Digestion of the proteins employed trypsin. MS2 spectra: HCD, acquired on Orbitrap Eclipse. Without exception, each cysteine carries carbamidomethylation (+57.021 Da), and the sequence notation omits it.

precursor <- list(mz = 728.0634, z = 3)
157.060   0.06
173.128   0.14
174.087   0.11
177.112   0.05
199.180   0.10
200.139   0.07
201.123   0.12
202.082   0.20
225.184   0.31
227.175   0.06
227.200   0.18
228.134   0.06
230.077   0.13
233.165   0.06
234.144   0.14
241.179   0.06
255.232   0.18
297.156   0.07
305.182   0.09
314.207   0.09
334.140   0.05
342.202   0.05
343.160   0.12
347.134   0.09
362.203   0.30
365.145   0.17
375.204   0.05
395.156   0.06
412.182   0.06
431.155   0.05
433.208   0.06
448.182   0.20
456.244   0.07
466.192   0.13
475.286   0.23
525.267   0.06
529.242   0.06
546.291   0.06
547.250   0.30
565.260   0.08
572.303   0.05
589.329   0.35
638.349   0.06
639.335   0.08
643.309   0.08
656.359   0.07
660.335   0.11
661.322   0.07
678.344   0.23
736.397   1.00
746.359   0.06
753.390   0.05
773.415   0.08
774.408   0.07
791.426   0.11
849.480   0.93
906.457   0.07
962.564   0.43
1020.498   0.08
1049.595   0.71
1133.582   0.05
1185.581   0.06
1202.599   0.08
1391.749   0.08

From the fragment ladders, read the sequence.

Precursor (3+) at m/z 728.0634: neutral mass 2181.168 Da.

From a start of water plus a proton (19.018), the y ions read from the C-terminal end:
y2 234.144: +215.126 = maybe K + S; order not shown
y3 305.182: +71.038 = A
y4 362.203: +57.021 = G
y5 475.286: +113.083 = L/I
y6 589.329: +114.043 = N
y7 736.397: +147.068 = F
y8 849.480: +113.083 = L/I
y9 962.564: +113.084 = L/I
y10 1049.595: +87.031 = S
y ion 1391.749: +342.154 = unidentified residues
The whole peptide (MH+) lies 790.43 above the last y ion, matching unidentified residues

b ions, from the N-terminus, starting at a proton (1.007):
b2 202.082: +201.075 = maybe N + S; order not shown
b3 365.145: +163.063 = Y
b4 466.192: +101.047 = T
b5 565.260: +99.068 = V
b6 678.344: +113.084 = L/I
b7 791.426: +113.082 = L/I
b8 906.457: +115.031 = D
b9 1020.498: +114.041 = N
b10 1133.582: +113.084 = L/I

These steps get as far as <gap 201.075>YTVLLDNLSLLFNLGA<gap 215.126>, leaving the gaps open. L is written for L/I.

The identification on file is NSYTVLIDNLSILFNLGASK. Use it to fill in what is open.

201.075 Da is NS, whose residues add up to 201.075.
215.126 Da is SK, whose residues add up to 215.127.
Peptide mass: 2181.168 Da (calculated).

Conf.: firm
Identified fragments:
mz,ion
234.14,y(2)+
305.18,y(3)+
362.20,y(4)+
475.29,y(5)+
589.33,y(6)+
736.40,y(7)+
849.48,y(8)+
962.56,y(9)+
1049.60,y(10)+
1391.75,y(13)+
202.08,b(2)+
365.15,b(3)+
466.19,b(4)+
565.26,b(5)+
678.34,b(6)+
791.43,b(7)+
906.46,b(8)+
1020.50,b(9)+
1133.58,b(10)+
572.30,y(6)-NH3+
347.13,b(3)-H2O+
448.18,b(4)-H2O+
547.25,b(5)-H2O+
660.34,b(6)-H2O+
661.32,b(6)-NH3+
773.42,b(7)-H2O+
774.41,b(7)-NH3+
1202.60,b(11)-H2O+
174.09,a(2)+
173.13,internal-TV-CO
199.18,internal-LI-CO
200.14,internal-NL-CO
201.12,internal-TV
227.18,internal-LI
228.13,internal-NL
230.08,internal-DN
314.21,internal-TVL
342.20,internal-LID
343.16,internal-IDN
375.20,internal-LFN
456.24,internal-LIDN